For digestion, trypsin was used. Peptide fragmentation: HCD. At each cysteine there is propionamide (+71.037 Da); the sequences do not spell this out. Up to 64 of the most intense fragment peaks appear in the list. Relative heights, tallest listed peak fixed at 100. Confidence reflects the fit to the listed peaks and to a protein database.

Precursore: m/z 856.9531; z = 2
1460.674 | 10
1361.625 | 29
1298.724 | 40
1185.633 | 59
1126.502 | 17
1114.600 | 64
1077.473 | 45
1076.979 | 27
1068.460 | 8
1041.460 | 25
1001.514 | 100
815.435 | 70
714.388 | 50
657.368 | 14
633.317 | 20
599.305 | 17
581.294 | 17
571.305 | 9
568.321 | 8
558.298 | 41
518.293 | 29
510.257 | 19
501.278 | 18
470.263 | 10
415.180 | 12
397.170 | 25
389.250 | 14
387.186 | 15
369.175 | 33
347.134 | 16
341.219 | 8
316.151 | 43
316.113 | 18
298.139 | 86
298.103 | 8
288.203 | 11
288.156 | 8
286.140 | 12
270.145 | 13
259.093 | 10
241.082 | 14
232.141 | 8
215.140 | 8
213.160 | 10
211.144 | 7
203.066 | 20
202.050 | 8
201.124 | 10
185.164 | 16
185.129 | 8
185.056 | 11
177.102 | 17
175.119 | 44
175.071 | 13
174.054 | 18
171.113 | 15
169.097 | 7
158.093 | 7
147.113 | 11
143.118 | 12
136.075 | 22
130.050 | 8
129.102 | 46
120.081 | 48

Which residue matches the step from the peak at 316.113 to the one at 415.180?
Measured gap 99.067 versus residue mass 99.068: a match to valine (V).

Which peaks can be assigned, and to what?
y(1)-NH3 (158.093); y(1) (175.119); internal LA (185.129); internal VL-CO (185.164); internal VL (213.160); y(2) (232.141); b(2)-H2O (241.082); b(2) (259.093); internal PTA (270.145); internal EGV (286.140); b(3)-H2O (298.103); b(3) (316.113); internal GVLA (341.219); a(4) (387.186); b(4)-H2O (397.170); b(4) (415.180); y(5) (501.278); b(5)-H2O (510.257); y(6) (558.298); a(6) (571.305); b(6)-H2O (581.294); b(6) (599.305); y(7) (657.368); y(8) (714.388); y(9) (815.435); y(10) (1001.514); y(11) (1114.600); y(12) (1185.633); y(13) (1298.724)

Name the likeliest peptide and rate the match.
Q(+0.98)EGVLALWTGVGPTAGR (prob. 99%)

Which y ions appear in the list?
y1, y2, y5, y6, y7, y8, y9, y10, y11, y12 and y13.